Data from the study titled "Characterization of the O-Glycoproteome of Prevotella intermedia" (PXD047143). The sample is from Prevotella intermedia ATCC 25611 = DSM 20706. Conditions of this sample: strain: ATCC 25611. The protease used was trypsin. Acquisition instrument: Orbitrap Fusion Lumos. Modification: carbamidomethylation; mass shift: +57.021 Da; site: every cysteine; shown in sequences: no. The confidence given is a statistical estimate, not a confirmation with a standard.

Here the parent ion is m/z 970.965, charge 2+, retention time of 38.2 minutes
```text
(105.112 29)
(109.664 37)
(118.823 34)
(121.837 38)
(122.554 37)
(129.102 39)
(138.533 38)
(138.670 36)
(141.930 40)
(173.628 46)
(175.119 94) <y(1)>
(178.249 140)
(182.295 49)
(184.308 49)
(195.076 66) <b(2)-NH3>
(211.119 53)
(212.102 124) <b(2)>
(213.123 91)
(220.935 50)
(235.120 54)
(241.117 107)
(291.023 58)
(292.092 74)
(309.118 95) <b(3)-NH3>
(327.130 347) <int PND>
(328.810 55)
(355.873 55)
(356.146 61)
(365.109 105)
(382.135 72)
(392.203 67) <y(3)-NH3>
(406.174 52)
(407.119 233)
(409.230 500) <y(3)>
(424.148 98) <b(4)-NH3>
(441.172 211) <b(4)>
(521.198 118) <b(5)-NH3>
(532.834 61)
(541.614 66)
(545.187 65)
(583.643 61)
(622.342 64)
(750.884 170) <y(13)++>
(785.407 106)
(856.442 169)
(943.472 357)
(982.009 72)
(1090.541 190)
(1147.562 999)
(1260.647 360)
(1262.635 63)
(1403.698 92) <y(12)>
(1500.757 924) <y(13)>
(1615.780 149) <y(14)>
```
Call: NPNDPELGFSAYNIPHR, probability 90%
Modified residues: none; Elemental formula: C86H125N25O27; Protein: Cell envelope biogenesis protein OmpA (CLI71_09280, A0A2A6EDM2); Location: 851-867; Species: Prevotella intermedia; Observed mass: 1939.915 Da